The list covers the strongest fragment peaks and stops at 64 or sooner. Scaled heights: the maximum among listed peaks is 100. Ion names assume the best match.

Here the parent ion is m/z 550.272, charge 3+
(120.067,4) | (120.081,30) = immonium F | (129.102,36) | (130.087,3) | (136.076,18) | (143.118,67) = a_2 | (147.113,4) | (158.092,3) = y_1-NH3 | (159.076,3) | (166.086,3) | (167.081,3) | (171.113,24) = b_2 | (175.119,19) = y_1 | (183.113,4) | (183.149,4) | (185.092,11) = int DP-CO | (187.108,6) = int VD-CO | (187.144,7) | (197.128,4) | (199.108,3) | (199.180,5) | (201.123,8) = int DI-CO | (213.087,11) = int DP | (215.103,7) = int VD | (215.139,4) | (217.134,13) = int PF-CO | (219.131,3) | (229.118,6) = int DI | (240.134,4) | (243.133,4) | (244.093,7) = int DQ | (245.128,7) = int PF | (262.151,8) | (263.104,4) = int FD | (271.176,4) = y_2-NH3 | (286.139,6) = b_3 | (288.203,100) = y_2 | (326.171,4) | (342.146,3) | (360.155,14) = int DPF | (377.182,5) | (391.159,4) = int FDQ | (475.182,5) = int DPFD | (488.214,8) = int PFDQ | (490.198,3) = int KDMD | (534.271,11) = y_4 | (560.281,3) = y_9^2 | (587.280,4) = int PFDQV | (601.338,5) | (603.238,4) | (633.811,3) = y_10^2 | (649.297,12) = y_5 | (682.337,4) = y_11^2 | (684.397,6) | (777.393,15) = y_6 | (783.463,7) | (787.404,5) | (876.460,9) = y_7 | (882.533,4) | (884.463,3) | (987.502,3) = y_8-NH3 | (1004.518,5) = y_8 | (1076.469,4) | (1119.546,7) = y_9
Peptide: AVDPFDQVKDMDIR
Estimated probability: 99%
Runners-up: none
Modifications: none
Molecular formula: C71H113N19O24S
Monoisotopic mass: 1647.7927 Da
Intensity explained: 72%
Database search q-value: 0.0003
Measured neutral mass: 1647.794 Da

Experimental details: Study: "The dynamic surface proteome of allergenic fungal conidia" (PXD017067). Proteolysis was carried out with trypsin. The instrument in this experiment was Q Exactive.